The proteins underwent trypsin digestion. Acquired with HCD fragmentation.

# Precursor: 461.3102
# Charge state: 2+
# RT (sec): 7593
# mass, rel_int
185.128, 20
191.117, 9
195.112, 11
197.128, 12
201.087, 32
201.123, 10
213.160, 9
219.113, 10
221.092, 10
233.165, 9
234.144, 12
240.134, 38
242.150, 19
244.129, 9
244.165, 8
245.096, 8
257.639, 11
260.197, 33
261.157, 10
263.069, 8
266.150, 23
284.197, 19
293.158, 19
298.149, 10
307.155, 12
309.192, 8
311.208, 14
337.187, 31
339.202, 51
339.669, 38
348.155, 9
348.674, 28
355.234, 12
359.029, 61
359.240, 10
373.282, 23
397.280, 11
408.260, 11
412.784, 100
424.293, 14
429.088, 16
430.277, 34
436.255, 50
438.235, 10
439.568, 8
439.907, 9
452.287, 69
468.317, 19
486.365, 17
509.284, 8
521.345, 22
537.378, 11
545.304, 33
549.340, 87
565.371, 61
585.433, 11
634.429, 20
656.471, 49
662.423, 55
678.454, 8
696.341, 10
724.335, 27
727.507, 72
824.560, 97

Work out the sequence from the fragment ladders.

The precursor is at m/z 461.3102, its charge is 2+, and its neutral mass is 920.606 Da.

Starting from water plus a proton (19.018), the y series reads from the C-terminus:
y2 260.197: +241.179 = a gap that may be K + L/I (this step gives no order)
y3 373.282: +113.085 = L/I
y4 486.365: +113.083 = L/I
y5 585.433: +99.068 = V
y6 656.471: +71.038 = A
y7 727.507: +71.036 = A
y8 824.560: +97.053 = P
Intact peptide (MH+) less the final y ion: 97.05 = P

Here is the b series, read from the N-terminus and starting from a proton (1.007):
b2 195.112: +194.105 = maybe P + P
b3 266.150: +71.038 = A
b4 337.187: +71.037 = A
b5 436.255: +99.068 = V
b6 549.340: +113.085 = L/I
b7 662.423: +113.083 = L/I
MH+ - H2O - last b ion: 241.18 = a gap that may be K + L/I (this step gives no order)

Putting the steps together: PPAAVLL{241.179}. This is not a full sequence. Each L may be isoleucine.

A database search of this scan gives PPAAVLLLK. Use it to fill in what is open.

LK accounts for the 241.179 gap (calc. 241.179).
Whole peptide: calculated 920.606 Da, measured 920.606.

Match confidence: 0.99
What each peak is: b2 at 195.11, int(VL) at 213.16, int(PAA) at 240.13, int(AAV) at 242.15, y2 at 260.20, b3 at 266.15, int(AVL) at 284.20, a4 at 309.19, b4 at 337.19, int(PAAV) at 339.20, int(AAVL) at 355.23, y3 at 373.28, int(AVLL) at 397.28, a5 at 408.26, y8++ at 412.78, b5 at 436.26, int(PAAVL) at 452.29, y4 at 486.37, a6 at 521.35, b6 at 549.34, int(PAAVLL) at 565.37, y5 at 585.43, a7 at 634.43, y6 at 656.47, b7 at 662.42, y7 at 727.51, y8 at 824.56